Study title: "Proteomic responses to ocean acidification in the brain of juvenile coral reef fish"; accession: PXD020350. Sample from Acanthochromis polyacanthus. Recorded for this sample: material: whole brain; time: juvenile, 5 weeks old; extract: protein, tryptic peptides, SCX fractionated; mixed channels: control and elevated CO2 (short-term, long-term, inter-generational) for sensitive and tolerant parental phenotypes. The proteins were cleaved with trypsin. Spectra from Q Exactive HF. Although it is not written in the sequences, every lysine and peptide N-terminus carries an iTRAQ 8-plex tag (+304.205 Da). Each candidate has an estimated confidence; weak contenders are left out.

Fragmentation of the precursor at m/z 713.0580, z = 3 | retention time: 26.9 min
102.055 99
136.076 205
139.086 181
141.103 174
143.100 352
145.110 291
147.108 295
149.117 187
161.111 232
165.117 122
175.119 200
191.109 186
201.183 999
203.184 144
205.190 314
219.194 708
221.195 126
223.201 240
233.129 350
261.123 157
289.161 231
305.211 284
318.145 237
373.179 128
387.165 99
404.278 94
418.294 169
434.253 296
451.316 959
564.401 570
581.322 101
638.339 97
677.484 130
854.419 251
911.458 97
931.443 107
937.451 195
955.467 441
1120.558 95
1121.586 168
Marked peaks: 102.055 [imm. E] | 136.076 [imm. Y] | 305.211 [cleaved tag] | 318.145 [internal-PYG] | 434.253 [b1] | 451.316 [y1] | 564.401 [y2] | 581.322 [b2] | 638.339 [b3] | 677.484 [y3] | 854.419 [b5] | 937.451 [b6-H2O] | 955.467 [b6]
Plausible peptides:
- EFGSETPYGSTLIK - high, 99%
Monoisotopic mass: 2136.1564 Da
Share of listed intensity explained: 37%
Bonds covered: 8 of 13
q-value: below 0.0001
From protein: Endophilin-B1 (SH3GLB2, A0A3Q1EX46)
Location: 108-121
Species: Acanthochromis polyacanthus
Precursor neutral mass: 2136.152 Da
Order taken from the database: S4-E5, P7-T11